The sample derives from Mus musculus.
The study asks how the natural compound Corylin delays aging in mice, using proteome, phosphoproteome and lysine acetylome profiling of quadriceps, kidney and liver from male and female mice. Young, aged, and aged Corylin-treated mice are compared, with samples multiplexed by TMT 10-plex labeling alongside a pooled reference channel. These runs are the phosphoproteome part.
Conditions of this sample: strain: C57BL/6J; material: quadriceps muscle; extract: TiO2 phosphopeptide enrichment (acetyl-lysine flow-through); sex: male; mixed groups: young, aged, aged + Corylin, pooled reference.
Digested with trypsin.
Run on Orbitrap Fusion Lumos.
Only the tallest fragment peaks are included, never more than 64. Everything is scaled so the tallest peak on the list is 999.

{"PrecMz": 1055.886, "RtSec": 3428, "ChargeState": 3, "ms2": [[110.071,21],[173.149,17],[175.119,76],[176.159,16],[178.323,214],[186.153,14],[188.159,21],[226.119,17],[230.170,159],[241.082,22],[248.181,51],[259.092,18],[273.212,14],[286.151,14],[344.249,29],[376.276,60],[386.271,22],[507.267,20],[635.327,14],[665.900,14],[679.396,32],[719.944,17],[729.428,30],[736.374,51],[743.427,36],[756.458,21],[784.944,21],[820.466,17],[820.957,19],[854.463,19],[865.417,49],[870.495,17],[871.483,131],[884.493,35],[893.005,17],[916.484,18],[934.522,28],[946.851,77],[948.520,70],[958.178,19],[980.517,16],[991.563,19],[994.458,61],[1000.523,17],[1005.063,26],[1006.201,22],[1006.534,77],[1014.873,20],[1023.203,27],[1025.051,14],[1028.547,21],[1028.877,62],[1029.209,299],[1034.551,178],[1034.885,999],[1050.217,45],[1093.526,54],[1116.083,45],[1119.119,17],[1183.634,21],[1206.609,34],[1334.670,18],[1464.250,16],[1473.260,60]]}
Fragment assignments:
mz,ion
175.12,y1
230.17,tag ion
286.15,y2-NH3
386.27,b1
507.27,y4
635.33,y5
679.40,b7++
736.37,y6
743.43,b8++
756.46,b4
854.46,b5-NH3
865.42,y7
871.48,b5
916.48,b11++
980.52,b12++
994.46,y8
1028.55,b13-NH3++
1034.55,precursor-CH4SO+++
1050.22,precursor-NH3+++
1093.53,y9
1206.61,y10
1334.67,y11
Best match: (+229.16)-RLQEDK(+229.16)EQM(+15.99)AQQLVEETQGFQR
ID confidence: 0.99
PTMs: a TMT 6/10/11-plex tag on the N-terminus, a TMT 6/10/11-plex tag on K6 and oxidation on M9
Elemental formula: C128[13C]8H223N37[15N]2O45S
Theoretical neutral mass: 3164.6290 Da
Cleavages seen: 14 of 21
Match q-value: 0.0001
Measured neutral mass: 3164.636 Da